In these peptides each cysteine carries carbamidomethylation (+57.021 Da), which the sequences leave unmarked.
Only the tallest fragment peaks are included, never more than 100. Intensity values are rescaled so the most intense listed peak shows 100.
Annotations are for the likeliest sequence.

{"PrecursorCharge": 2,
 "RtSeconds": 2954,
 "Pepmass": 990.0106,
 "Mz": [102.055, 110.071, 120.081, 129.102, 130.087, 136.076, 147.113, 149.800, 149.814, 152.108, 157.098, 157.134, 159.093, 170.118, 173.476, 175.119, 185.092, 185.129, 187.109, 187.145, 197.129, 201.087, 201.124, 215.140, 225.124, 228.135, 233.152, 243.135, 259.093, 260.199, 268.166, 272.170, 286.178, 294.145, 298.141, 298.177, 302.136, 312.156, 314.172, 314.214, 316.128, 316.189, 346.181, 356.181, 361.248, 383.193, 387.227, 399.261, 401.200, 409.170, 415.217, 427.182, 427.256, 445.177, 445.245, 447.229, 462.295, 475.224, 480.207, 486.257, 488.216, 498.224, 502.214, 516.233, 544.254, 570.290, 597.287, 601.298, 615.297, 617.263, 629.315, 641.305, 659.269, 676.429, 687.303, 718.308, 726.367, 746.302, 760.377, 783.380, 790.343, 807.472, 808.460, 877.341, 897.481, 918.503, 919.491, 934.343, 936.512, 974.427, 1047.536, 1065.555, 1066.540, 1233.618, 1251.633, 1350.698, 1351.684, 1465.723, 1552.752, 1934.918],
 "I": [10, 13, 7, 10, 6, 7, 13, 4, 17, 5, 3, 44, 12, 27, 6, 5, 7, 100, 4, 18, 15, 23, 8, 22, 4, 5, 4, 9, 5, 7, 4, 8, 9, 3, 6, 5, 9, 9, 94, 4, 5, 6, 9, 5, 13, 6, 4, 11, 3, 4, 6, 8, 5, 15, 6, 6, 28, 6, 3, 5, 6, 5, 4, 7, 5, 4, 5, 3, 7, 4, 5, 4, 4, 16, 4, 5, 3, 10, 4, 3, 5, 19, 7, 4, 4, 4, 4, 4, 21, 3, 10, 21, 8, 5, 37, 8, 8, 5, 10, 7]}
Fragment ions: 147.113 (y1); 260.199 (y2); 361.248 (y3); 462.295 (y4); 676.429 (y5); 807.472 (y6); 936.512 (y7); 1065.555 (y8); 1251.633 (y9); 1350.698 (y10); 1465.723 (y11); 1552.752 (y12); 185.129 (b2); 314.172 (b3); 427.256 (b4); 629.315 (b6); 129.102 (y1-H2O); 130.087 (y1-NH3); 918.503 (y7-H2O); 919.491 (y7-NH3); 1047.536 (y8-H2O); 1233.618 (y9-H2O); 157.134 (a2); 286.178 (a3); 399.261 (a4); 187.145 (int(TL-CO)); 197.129 (int(TL-H2O)); 201.087 (int(AE)); 201.124 (int(IS)); 215.140 (int(TL)); 225.124 (int(EI-H2O)); 243.135 (int(EI)); 259.093 (int(EE)); 298.177 (int(K[hydroxyisobutyryl]T-H2O)); 302.136 (int(SDV)); 316.128 (int(WE)); 316.189 (int(K[hydroxyisobutyryl]T)); 346.181 (int(MK[hydroxyisobutyryl])); 415.217 (int(ISDV)); 445.177 (int(WEE)); 447.229 (int(MK[hydroxyisobutyryl]T)); 475.224 (int(EMK[hydroxyisobutyryl])); 488.216 (int(SDVW)); 102.055 (E immonium); 159.093 (W immonium)
Possible peptides: {"LAEISDVWEEMK[hydroxyisobutyryl]TTLK": "90%"}
Mods: hydroxyisobutyrylation on K12 | Mass error: +4.9 ppm | Intensity explained: 68% | Bonds covered: 14 of 15 | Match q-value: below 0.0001 | Protein match: Spectrin beta chain, non-erythrocytic 1 (Sptbn1, Q62261) | Position in protein: 1037-1052 | Protein's organism: Mus musculus | Stretches of unproven order: L1-A2

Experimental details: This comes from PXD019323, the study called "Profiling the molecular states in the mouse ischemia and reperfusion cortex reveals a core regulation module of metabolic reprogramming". Organism: Mus musculus. Digestion of the proteins employed trypsin. Which instrument and fragmentation? Q Exactive Plus and HCD.